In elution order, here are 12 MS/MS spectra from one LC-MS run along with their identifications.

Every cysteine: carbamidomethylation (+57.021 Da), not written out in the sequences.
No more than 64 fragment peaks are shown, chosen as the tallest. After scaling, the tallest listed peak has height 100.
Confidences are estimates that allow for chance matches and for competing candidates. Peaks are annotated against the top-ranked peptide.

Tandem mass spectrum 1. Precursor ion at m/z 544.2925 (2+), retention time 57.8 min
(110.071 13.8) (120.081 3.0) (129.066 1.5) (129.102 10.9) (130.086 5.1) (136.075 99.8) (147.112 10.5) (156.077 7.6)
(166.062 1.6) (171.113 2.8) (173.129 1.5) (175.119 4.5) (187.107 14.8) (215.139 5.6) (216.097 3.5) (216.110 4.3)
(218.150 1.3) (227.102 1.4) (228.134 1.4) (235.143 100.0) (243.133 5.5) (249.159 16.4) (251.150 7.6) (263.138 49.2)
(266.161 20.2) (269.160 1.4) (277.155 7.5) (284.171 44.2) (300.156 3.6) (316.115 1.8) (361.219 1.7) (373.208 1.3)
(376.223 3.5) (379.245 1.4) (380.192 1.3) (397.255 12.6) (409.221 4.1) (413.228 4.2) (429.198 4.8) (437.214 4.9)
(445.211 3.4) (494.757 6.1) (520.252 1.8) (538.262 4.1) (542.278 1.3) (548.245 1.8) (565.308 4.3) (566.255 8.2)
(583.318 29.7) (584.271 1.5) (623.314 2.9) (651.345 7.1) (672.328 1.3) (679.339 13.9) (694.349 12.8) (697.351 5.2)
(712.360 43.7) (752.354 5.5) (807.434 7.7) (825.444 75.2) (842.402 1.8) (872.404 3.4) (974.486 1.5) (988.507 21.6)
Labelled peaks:
y1 147.112
y2 284.171
y3 397.255
y5 583.318
y6 712.360
y7 825.444
y7++ 413.228
y8 988.507
y8++ 494.757
b2 263.138
b3 376.223
y1-H2O 129.102
y1-NH3 130.086
y2-H2O 266.161
y3-H2O 379.245
y5-H2O 565.308
y6-H2O 694.349
y7-H2O 807.434
a2 235.143
int LE-CO 215.139
int LE 243.133
int YL-CO 249.159
int IH 251.150
int YL 277.155
int LEG 300.156
int EGE 316.115
int EIH 380.192
int LEGE 429.198
int GEIH 437.214
immonium H 110.071
immonium Y 136.075
Match: VYLEGEIHK
Reliability: 99%
Order not shown by the fragments: G5-E6

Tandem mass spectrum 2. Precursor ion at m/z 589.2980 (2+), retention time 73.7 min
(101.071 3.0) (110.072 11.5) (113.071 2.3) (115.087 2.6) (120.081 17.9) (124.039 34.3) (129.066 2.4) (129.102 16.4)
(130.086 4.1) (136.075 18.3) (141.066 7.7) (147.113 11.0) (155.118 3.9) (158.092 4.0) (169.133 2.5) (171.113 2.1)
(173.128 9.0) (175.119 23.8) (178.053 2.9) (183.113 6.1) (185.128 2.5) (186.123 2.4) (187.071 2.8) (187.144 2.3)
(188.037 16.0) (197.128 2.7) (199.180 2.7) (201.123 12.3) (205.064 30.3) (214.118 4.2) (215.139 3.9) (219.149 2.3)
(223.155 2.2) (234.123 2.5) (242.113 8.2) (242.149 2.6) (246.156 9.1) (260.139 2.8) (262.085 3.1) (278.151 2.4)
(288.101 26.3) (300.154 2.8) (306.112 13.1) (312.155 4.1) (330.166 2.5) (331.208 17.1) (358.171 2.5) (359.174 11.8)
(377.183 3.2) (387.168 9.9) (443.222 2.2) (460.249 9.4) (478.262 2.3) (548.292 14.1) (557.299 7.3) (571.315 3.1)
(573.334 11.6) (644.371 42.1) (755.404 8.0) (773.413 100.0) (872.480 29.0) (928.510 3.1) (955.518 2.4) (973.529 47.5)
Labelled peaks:
y1 175.119
y3 331.208
y4 460.249
y5 573.334
y6 644.371
y7 773.413
y8 872.480
y9 973.529
b2 205.064
b3 306.112
y1-NH3 158.092
y4-NH3 443.222
y7-H2O 755.404
y9-H2O 955.518
y9-H2O++ 478.262
b2-CH4SO 141.066
b3-CH4SO 242.113
b3-H2O 288.101
b4-H2O 387.168
precursor-CH4SO++ 557.299
int TV-CO 173.128
int TV-H2O 183.113
int AL 185.128
int EG 187.071
int TV 201.123
int VEA 300.154
int TVE-H2O 312.155
int TVE 330.166
Match: GM[+15.9949]TVEALEGVR
Reliability: 99%
Order not shown by the fragments: G1-M2, G9-V10

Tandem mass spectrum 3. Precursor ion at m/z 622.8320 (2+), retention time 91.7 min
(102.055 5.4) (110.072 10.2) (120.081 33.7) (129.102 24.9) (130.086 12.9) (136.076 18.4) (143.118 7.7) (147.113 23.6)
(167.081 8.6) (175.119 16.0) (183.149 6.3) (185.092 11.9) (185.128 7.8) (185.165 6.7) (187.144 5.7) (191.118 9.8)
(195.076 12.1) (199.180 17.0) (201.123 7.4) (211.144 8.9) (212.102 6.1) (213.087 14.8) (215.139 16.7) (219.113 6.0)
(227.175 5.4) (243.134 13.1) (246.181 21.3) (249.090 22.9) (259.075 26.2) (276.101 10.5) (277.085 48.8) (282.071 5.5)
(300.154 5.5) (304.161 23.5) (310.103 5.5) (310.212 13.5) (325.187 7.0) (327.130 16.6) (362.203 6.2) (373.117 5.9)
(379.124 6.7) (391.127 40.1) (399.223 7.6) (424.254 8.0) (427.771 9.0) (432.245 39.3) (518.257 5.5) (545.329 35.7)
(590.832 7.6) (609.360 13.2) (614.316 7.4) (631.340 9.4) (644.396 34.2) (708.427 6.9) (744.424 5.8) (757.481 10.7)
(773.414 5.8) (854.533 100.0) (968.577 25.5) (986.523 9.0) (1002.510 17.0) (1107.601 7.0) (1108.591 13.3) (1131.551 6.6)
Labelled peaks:
y1 147.113
y2 246.181
y4 432.245
y5 545.329
y6 644.396
y7 757.481
y8 854.533
y8++ 427.771
y9 968.577
b2 277.085
b3 391.127
y1-H2O 129.102
y1-NH3 130.086
b2-CH4SO 213.087
b2-H2O 259.075
b3-CH4SO 327.130
b3-H2O 373.117
a2 249.090
precursor-CH4SO++ 590.832
precursor-NH3++ 614.316
int PI-CO 183.149
int PI 211.144
int NP 212.102
int IGE 300.154
int PIV 310.212
int NPI 325.187
int VIGE 399.223
int NPIV 424.254
int PIVIGE 609.360
immonium E 102.055
Match: M[+15.9949]ENPIVIGEVK
Reliability: 99%
Order not shown by the fragments: M1-E2, G8-E9

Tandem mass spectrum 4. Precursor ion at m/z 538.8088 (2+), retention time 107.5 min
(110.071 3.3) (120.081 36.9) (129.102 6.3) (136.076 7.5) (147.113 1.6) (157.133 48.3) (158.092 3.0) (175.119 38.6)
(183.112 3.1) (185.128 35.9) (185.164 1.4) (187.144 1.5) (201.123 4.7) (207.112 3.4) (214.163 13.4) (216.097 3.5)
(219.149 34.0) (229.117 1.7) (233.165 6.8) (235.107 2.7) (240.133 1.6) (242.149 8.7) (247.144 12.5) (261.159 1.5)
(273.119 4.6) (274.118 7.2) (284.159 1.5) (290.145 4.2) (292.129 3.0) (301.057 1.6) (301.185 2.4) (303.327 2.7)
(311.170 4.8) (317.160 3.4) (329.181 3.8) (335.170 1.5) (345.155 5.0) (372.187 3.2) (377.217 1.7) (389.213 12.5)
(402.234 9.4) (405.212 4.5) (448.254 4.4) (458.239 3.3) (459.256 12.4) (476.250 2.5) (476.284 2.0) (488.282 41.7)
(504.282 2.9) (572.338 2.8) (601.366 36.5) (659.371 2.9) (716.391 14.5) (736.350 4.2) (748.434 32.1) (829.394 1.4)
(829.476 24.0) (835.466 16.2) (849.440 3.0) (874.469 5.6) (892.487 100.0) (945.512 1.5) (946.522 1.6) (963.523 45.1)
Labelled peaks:
y1 175.119
y2 290.145
y3 389.213
y4 488.282
y5 601.366
y5++ 301.185
y6 748.434
y7 835.466
y8 892.487
y9 963.523
b2 185.128
b3 242.149
b4 329.181
b5 476.250
y1-NH3 158.092
y2-NH3 273.119
y3-NH3 372.187
y8-H2O 874.469
y9-H2O 945.512
b4-H2O 311.170
b5-H2O 458.239
a2 157.133
a5 448.254
int SF-CO 207.112
int AGS 216.097
int FI-CO 233.165
int SF 235.107
int FI 261.159
int GSF-H2O 274.118
int GSF 292.129
int GSFI 405.212
immonium F 120.081
y9-H2O isotope 946.522
Match: LAGSFIVVDR
Reliability: 99%
Order not shown by the fragments: none
Likely co-fragmented peptide: FVLGSIGPGTK, 2+, precursor 538.31. Ions: y1 147.113, b2 247.144, y4 402.234, y5 459.256, b5 504.282, y6 572.338, y7 659.371, y8 716.391, y9 829.476

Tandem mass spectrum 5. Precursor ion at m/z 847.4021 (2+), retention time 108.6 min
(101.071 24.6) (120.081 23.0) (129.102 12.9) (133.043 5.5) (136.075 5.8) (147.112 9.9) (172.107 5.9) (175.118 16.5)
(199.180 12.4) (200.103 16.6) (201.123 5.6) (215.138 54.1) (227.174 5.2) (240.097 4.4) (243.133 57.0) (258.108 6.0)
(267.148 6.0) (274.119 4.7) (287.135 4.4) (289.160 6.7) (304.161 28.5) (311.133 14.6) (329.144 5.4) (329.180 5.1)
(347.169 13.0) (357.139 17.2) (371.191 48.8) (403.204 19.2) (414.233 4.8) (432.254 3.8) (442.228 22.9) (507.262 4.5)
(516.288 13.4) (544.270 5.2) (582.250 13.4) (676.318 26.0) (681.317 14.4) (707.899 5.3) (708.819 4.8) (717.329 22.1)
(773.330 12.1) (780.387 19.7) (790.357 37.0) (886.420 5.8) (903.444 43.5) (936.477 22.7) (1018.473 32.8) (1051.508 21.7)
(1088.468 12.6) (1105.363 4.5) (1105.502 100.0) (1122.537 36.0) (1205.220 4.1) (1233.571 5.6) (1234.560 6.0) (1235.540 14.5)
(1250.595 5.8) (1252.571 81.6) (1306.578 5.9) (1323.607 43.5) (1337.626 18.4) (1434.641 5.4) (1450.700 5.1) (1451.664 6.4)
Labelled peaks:
y2 289.160
y3 403.204
y4 516.288
y6 790.357
y7 903.444
y9 1105.502
y10 1252.571
y11 1323.607
y12 1451.664
b2 243.133
b3 371.191
b4 442.228
b9 1018.473
y6-NH3 773.330
y9-NH3 1088.468
y10-H2O 1234.560
y10-NH3 1235.540
y11-NH3 1306.578
y12-NH3 1434.641
y12-H2O++ 717.329
b8-H2O 886.420
a2 215.138
a4 414.233
int QA-CO 172.107
int QA 200.103
int EQ-H2O 240.097
int EQ 258.108
int CL 274.119
int EQA-H2O 311.133
int EQA 329.144
int QAF 347.169
immonium Q 101.071
immonium F 120.081
immonium C(cam) 133.043
Match: LEQAFSDLNCLNRN
Reliability: 99%
Order not shown by the fragments: L1-E2, S6-D7, R13-N14

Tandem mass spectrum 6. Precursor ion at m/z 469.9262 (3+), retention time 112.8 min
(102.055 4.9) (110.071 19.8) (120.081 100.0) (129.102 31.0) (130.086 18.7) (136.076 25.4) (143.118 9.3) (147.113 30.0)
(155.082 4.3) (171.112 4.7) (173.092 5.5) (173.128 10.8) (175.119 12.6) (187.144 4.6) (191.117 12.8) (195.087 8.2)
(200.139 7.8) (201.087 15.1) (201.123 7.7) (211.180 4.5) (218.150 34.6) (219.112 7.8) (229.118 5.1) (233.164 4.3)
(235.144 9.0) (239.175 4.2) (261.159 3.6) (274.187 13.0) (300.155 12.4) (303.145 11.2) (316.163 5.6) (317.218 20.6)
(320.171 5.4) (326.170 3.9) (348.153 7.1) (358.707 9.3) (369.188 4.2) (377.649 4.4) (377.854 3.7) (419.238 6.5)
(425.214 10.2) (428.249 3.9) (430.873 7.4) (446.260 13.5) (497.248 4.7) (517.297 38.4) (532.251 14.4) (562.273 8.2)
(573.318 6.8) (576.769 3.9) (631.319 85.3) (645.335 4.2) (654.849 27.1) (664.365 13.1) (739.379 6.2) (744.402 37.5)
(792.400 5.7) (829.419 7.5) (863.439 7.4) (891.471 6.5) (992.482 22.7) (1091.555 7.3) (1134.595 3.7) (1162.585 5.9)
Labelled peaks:
y1 147.113
y2 218.150
y3 317.218
y4 446.260
y5 517.297
y6 664.365
y10++ 573.318
y11++ 654.849
b3 419.238
b5 631.319
b5++ 316.163
b6 744.402
b7 891.471
b9 1091.555
y1-H2O 129.102
y1-NH3 130.086
y2-H2O 200.139
y2-NH3 201.123
y4-H2O 428.249
a2 235.144
int VA-CO 143.118
int VA 171.112
int AE-CO 173.092
int FA-CO 191.117
int AE 201.087
int FA 219.112
int DL 229.118
int LF-CO 233.164
int LF 261.159
int AEV 300.155
int YR 320.171
int PDL 326.170
int FAE 348.153
int RPD 369.188
int YRPD 532.251
immonium E 102.055
immonium F 120.081
immonium Y 136.076
Match: VYRPDLFAEVAK
Reliability: 99%
Order not shown by the fragments: P4-D5

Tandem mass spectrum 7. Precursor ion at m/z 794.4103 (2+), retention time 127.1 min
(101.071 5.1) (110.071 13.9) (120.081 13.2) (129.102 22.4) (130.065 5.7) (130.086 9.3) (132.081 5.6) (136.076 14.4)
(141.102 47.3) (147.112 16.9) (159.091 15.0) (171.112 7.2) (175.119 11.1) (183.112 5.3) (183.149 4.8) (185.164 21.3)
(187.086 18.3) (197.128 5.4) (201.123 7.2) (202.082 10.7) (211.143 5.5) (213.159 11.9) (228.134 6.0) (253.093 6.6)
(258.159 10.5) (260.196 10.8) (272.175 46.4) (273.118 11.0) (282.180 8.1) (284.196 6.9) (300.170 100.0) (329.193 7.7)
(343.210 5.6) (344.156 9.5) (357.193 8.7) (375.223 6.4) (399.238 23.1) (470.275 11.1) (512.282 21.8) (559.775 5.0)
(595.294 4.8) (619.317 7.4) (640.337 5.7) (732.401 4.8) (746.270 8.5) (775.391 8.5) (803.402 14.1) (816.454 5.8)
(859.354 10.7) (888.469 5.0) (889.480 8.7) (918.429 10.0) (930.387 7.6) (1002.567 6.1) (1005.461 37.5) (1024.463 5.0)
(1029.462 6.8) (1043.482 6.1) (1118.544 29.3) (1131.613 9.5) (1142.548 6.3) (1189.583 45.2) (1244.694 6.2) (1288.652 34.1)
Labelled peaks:
y1 147.112
y2 260.196
y3 375.223
y4 512.282
y5 640.337
y6 803.402
y7 918.429
y8 1005.461
y9 1118.544
y9++ 559.775
y10 1189.583
y10++ 595.294
y11 1288.652
b2 300.170
b3 399.238
b4 470.275
y1-H2O 129.102
y1-NH3 130.086
a2 272.175
int VA 171.112
int LS-H2O 183.112
int LS 201.123
int HD 253.093
int VAL 284.196
int WVA 357.193
immonium Q 101.071
immonium H 110.071
immonium Y 136.076
immonium W 159.091
Match: LWVALSDYQHDLK
Reliability: 99%
Order not shown by the fragments: L1-W2

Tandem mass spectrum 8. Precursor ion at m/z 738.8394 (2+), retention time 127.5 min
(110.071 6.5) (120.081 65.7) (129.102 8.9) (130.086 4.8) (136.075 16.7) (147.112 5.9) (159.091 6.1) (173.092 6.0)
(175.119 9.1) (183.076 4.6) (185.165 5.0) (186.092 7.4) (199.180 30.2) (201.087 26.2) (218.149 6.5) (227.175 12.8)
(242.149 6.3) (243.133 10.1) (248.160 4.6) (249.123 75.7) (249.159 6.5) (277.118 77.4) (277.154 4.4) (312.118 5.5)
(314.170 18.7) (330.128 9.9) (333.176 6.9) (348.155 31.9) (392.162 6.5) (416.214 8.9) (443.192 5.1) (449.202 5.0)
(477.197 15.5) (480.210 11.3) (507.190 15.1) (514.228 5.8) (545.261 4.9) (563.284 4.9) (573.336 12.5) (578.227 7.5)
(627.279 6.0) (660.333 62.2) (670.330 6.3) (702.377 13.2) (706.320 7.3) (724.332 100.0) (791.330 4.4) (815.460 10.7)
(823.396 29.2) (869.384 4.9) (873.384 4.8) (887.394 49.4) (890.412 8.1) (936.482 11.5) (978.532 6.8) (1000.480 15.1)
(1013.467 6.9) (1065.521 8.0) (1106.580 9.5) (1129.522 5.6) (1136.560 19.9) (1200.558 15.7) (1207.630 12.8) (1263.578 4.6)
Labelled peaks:
y1 147.112
y2 218.149
y3 333.176
y4 480.210
y5 627.279
y6 724.332
y7 887.394
y8 1000.480
y9 1129.522
y10 1200.558
b2 277.118
b3 348.155
b4 477.197
y1-H2O 129.102
y1-NH3 130.086
y4-CH4SO 416.214
y5-CH4SO 563.284
y6-CH4SO 660.333
y6-H2O 706.320
y7-CH4SO 823.396
y7-H2O 869.384
y8-CH4SO 936.482
y9-CH4SO 1065.521
y10-CH4SO 1136.560
a2 249.123
a4 449.202
int EA-CO 173.092
int EA-H2O 183.076
int EA 201.087
int EL 243.133
int LY-CO 249.159
int LY 277.154
int EAE-H2O 312.118
int AEL 314.170
int EAE 330.128
int PFM[+15.9949] 392.162
int PFM[+15.9949]D 507.190
int PFM[+15.9949]DA 578.227
immonium F 120.081
immonium Y 136.075
Match: FEAELYPFM[+15.9949]DAK
Reliability: 99%
Order not shown by the fragments: F1-E2

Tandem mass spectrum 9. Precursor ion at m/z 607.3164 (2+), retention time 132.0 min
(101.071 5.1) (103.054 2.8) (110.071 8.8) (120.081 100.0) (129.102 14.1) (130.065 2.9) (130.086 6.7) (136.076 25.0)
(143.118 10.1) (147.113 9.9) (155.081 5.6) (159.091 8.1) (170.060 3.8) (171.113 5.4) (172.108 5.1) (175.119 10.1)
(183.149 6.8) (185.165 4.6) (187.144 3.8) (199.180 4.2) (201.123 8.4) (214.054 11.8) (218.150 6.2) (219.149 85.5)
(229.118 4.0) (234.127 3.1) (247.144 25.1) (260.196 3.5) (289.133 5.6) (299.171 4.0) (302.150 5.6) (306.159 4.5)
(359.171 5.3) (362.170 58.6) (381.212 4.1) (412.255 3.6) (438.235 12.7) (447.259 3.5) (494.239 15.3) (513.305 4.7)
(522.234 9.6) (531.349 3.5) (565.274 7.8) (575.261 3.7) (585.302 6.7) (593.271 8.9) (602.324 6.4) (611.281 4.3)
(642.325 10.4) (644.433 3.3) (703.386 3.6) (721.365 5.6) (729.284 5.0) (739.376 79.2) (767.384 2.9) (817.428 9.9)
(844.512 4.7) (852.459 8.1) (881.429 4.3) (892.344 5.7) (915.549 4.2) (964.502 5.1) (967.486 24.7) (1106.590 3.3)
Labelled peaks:
y1 147.113
y2 218.150
y3 381.212
y4 438.235
y5 585.302
y6 642.325
y7 739.376
y8 852.459
y9 967.486
b2 247.144
b3 362.170
y1-H2O 129.102
y1-NH3 130.086
y2-NH3 201.123
a2 219.149
int PG 155.081
int DL 229.118
int PGF 302.150
int PGFG 359.171
int PGFGY 522.234
int PGFGYA 593.271
immonium F 120.081
immonium Y 136.076
Match: FVDLPGFGYAK
Reliability: 99%
Order not shown by the fragments: F1-V2

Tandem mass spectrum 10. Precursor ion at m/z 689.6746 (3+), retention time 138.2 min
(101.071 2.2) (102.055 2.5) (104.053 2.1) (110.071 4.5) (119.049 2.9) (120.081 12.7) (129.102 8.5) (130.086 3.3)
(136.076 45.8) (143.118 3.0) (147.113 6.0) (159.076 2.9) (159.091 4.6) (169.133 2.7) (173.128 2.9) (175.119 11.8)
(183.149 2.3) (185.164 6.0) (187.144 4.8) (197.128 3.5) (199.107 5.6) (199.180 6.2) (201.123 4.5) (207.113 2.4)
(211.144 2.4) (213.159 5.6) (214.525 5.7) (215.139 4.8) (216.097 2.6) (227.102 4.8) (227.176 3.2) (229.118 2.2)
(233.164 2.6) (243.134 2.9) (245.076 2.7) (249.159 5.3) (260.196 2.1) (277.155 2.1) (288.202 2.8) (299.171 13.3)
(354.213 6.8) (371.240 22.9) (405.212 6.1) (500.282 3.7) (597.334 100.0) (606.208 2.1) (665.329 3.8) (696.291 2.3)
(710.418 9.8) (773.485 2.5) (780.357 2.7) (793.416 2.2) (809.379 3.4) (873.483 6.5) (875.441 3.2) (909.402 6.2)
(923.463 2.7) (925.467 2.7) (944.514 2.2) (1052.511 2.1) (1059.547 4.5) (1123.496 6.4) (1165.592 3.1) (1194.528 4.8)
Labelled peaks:
y1 175.119
y3 371.240
y4 500.282
y5 597.334
y5++ 299.171
y6 710.418
y7 873.483
b2 277.155
b6 780.357
b10 1194.528
y3-NH3 354.213
a2 249.159
int PV-CO 169.133
int IP-CO 183.149
int PV 197.128
int PE-CO 199.107
int IP 211.144
int EL-CO 215.139
int PE 227.102
int EL 243.134
int DE 245.076
immonium E 102.055
immonium M 104.053
immonium Y 136.076
Match: IYELM[+15.9949]NAVDEYIPEPVR
Reliability: 99%
Order not shown by the fragments: I1-Y2, E3-N6, A7-E10, P15-V16

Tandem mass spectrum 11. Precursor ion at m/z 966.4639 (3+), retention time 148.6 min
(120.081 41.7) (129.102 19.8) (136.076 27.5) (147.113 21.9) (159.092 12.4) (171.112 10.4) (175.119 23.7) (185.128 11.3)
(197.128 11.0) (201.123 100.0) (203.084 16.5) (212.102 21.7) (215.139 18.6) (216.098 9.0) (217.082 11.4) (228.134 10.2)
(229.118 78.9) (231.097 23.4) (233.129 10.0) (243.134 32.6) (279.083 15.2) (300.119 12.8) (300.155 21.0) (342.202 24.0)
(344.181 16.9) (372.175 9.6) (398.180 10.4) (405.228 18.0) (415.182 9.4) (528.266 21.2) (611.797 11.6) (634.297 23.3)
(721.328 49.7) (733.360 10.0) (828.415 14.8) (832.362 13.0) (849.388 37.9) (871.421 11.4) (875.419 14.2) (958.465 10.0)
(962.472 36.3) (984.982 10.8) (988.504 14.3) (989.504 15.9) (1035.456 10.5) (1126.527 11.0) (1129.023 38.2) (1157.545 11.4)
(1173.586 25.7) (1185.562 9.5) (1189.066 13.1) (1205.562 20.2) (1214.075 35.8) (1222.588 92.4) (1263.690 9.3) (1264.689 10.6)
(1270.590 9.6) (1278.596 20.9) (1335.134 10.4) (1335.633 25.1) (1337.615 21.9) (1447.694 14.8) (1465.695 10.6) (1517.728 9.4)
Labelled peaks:
y1 175.119
y3 405.228
y6 634.297
y7 721.328
y8 849.388
y9 962.472
y11 1222.588
y11++ 611.797
y12 1337.615
y13++ 733.360
y19++ 1129.023
y20++ 1185.562
y21++ 1214.075
y22++ 1278.596
y23++ 1335.134
b2 229.118
b3 342.202
b5 528.266
b10 1157.545
y8-NH3 832.362
y11-NH3 1205.562
y13-H2O 1447.694
a2 201.123
int GI 171.112
int LE-CO 215.139
int QS 216.098
int NL 228.134
int LE 243.134
int LEG 300.155
immonium F 120.081
immonium Y 136.076
y23++ isotope 1335.633
Match: DILEGICENLFQKDPYLQSGGDMVR
Reliability: 99%
Order not shown by the fragments: D1-I2, C7-L10, F11-Q12, P15-Y16, G20-D22, M23-V24

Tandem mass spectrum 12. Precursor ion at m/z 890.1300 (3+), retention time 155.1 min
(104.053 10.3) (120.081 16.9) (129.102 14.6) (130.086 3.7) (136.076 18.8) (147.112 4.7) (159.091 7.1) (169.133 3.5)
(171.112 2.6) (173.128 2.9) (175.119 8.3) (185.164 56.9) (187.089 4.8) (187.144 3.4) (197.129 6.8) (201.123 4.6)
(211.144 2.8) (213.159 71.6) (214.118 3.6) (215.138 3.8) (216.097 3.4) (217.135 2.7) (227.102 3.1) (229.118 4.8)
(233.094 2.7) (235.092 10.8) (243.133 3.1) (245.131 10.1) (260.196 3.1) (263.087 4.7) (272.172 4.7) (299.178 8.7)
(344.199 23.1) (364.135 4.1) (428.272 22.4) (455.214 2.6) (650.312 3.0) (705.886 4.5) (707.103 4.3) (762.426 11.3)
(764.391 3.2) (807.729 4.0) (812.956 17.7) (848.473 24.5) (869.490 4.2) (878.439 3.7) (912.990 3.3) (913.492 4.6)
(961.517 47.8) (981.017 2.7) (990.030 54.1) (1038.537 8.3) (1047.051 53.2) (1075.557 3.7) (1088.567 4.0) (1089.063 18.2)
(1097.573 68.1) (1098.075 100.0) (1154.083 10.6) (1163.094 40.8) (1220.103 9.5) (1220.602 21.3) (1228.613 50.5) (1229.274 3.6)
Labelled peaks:
y1 175.119
y2 272.172
y3 428.272
y16++ 912.990
y17++ 961.517
y18++ 990.030
y19++ 1047.051
y20++ 1097.573
y21++ 1163.094
y22++ 1228.613
b2 213.159
b3 344.199
y18-H2O++ 981.017
y19-NH3++ 1038.537
y20-H2O++ 1088.567
y20-NH3++ 1089.063
y21-H2O++ 1154.083
y22-NH3++ 1220.103
a2 185.164
int IG 171.112
int TI-CO 187.144
int TI-H2O 197.129
int EV-CO 201.123
int VN 214.118
int TI 215.138
int TN 216.097
int IM-CO 217.135
int EV 229.118
int MT 233.094
int MM-CO 235.092
int EI 243.133
int IM 245.131
int MM 263.087
int MMT 364.135
immonium M 104.053
y16++ isotope 913.492
y20++ isotope 1098.075
y22-NH3++ isotope 1220.602
Match: VIMMTNGPDATIGEILEVNLERPR
Reliability: 90%
Order not shown by the fragments: V1-I2, D9-E21

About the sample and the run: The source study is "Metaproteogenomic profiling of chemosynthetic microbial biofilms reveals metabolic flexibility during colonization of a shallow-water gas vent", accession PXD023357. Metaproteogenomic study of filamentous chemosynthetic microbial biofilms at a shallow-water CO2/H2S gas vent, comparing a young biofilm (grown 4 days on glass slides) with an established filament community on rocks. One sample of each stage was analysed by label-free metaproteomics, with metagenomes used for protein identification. Proteins extracted in Laemmli buffer with DTT, sonication, 95 °C, then urea; SDS-PAGE in-gel tryptic digest; label-free nanoLC-MS/MS on C18 with Q Exactive HF, data-dependent top-20 HCD; X!Tandem search against metagenomes. The sample: organism: microbial mat metagenome (Epsilon- and Gammaproteobacteria); material: filamentous microbial biofilm; setting: shallow-water marine gas vent, about 3 m depth; extract: total protein, Laemmli buffer and urea, in-gel trypsin digest; method: label-free nanoLC-MS/MS, C18, Q Exactive HF, data-dependent acquisition. The peptides result from digestion with trypsin.